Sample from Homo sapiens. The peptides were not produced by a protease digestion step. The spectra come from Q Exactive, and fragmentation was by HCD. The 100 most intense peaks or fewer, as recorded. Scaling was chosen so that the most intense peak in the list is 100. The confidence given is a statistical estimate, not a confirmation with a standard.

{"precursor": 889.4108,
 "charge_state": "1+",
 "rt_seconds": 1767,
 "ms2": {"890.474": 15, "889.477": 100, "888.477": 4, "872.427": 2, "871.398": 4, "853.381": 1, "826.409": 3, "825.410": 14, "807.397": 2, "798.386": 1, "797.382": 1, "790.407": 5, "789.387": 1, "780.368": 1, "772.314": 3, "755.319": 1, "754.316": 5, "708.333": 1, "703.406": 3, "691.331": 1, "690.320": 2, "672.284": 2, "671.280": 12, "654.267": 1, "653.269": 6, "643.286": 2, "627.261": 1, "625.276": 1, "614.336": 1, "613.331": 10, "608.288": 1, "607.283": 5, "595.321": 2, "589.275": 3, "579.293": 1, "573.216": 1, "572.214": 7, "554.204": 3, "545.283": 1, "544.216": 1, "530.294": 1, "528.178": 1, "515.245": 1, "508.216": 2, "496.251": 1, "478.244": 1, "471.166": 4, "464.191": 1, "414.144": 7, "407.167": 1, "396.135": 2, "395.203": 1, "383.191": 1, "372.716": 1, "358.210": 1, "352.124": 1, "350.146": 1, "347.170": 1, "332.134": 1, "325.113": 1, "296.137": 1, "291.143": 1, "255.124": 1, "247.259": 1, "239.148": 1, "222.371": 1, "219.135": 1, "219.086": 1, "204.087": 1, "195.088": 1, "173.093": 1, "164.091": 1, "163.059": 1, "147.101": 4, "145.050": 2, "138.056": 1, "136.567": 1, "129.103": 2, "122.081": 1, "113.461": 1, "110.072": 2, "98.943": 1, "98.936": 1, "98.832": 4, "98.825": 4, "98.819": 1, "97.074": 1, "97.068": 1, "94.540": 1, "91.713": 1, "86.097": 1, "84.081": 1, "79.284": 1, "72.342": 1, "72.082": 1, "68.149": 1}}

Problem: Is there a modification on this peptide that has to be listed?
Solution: Yes, it bears oxidation on M1.

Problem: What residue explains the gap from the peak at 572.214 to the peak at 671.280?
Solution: Observed 99.066, residue mass 99.068, matched to valine (V).

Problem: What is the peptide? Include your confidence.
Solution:
1. M[Oxidation]EHGTVTV [firm]

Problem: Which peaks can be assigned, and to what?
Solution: 825.410 -> precursor-CH4SO; 671.280 -> b6; 613.331 -> y6; 572.214 -> b5; 414.144 -> b3; 653.269 -> b6-H2O; 607.283 -> b6-CH4SO; 754.316 -> b7-H2O; 871.398 -> precursor-H2O; 471.166 -> b4; 554.204 -> b5-H2O; 826.409 -> precursor-CH4SO iso1; 508.216 -> b5-CH4SO; 110.072 -> imm. H; 672.284 -> b6 iso1; 643.286 -> a6; 595.321 -> y6-H2O; 395.203 -> internal HGTV; 350.146 -> b3-CH4SO; 708.333 -> b7-CH4SO; 544.216 -> a5; 573.216 -> b5 iso1; 614.336 -> y6 iso1; 755.319 -> b7-H2O iso1; 296.137 -> internal HGT; 654.267 -> b6-H2O iso1; 407.167 -> b4-CH4SO; 195.088 -> internal HG; 72.082 -> imm. V; 608.288 -> b6-CH4SO iso1; 219.135 -> y2

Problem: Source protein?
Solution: Cell division control protein 45 homolog (CDC45, O75419), residues 499 to 506.

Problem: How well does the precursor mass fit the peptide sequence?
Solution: Using the theoretical m/z of 889.4084, one obtains an error of +2.7 ppm.